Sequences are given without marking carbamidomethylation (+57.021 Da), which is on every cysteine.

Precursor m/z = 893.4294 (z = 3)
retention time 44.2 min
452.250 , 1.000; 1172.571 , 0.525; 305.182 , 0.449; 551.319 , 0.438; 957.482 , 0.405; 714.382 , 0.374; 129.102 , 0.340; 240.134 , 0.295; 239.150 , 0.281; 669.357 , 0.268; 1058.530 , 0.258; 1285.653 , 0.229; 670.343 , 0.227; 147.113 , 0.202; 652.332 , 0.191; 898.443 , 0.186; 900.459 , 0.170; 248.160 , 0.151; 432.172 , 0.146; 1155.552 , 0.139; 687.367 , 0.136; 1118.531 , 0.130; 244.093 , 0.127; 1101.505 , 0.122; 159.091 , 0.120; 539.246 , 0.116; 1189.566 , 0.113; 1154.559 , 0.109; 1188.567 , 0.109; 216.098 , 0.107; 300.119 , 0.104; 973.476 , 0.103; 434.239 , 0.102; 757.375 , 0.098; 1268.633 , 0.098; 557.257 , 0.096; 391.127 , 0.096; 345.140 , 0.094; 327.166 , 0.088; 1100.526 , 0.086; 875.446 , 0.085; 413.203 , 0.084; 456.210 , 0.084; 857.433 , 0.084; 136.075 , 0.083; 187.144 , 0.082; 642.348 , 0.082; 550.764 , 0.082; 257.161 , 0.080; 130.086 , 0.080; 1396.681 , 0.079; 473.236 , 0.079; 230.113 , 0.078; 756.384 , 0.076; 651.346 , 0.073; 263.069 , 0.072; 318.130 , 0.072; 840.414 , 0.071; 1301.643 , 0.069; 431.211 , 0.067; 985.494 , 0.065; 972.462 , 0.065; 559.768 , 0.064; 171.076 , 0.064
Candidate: QKSETISTQDM[Oxidation]QLNTGWYVFGTK (0.99)
Elemental formula: C117H180N30O40S
Calculated mass: 2677.2694 Da
Intensity explained: 86%
Bonds covered: 16 of 22
Neutral mass: 2677.266 Da
Order taken from the database: Q1-K2, S3-E4, T5-I6, S7-T8, Q9-D10, M11-Q12
Fragment ions:
452.250 , 1.000 y4; 1172.571 , 0.525 y10; 305.182 , 0.449 y3; 551.319 , 0.438 y5; 957.482 , 0.405 y8; 714.382 , 0.374 y6; 129.102 , 0.340 y1-H2O; 240.134 , 0.295 b2-NH3; 239.150 , 0.281 b2-H2O; 669.357 , 0.268 b6-H2O; 1058.530 , 0.258 y9; 1285.653 , 0.229 y11; 670.343 , 0.227 b6-NH3; 147.113 , 0.202 y1; 652.332 , 0.191 ?; 898.443 , 0.186 ?; 900.459 , 0.170 y7; 248.160 , 0.151 y2; 432.172 , 0.146 internal-STQD; 1155.552 , 0.139 y10-NH3; 687.367 , 0.136 b6; 1118.531 , 0.130 b10; 244.093 , 0.127 internal-QD; 1101.505 , 0.122 b10-NH3; 159.091 , 0.120 imm(W); 539.246 , 0.116 ?; 1189.566 , 0.113 ?; 1154.559 , 0.109 y10-H2O; 1188.567 , 0.109 ?; 216.098 , 0.107 internal-NT; 300.119 , 0.104 internal-SET-H2O; 973.476 , 0.103 ?; 434.239 , 0.102 y4-H2O; 757.375 , 0.098 b7-NH3; 1268.633 , 0.098 y11-NH3; 557.257 , 0.096 b5-NH3; 391.127 , 0.096 internal-QDM[Oxidation]; 345.140 , 0.094 internal-TQD; 327.166 , 0.088 b3-NH3; 1100.526 , 0.086 b10-H2O; 875.446 , 0.085 b8; 413.203 , 0.084 ?; 456.210 , 0.084 b4-NH3; 857.433 , 0.084 b8-H2O; 136.075 , 0.083 imm(Y); 187.144 , 0.082 ?; 642.348 , 0.082 ?; 550.764 , 0.082 b10-H2O 2+; 257.161 , 0.080 b2; 130.086 , 0.080 y1-NH3; 1396.681 , 0.079 y12-NH3; 473.236 , 0.079 b4; 230.113 , 0.078 internal-TQ; 756.384 , 0.076 b7-H2O; 651.346 , 0.073 ?; 263.069 , 0.072 internal-DM[Oxidation]; 318.130 , 0.072 internal-SET; 840.414 , 0.071 ?; 1301.643 , 0.069 ?; 431.211 , 0.067 internal-SETI; 985.494 , 0.065 b9-H2O; 972.462 , 0.065 ?; 559.768 , 0.064 b10 2+; 171.076 , 0.064 ?

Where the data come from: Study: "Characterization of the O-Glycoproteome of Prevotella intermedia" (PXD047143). The sample derives from Prevotella intermedia ATCC 25611 = DSM 20706. Sample details: strain: ATCC 25611. Digestion of the proteins employed trypsin. Note that the instrument was Orbitrap Fusion Lumos.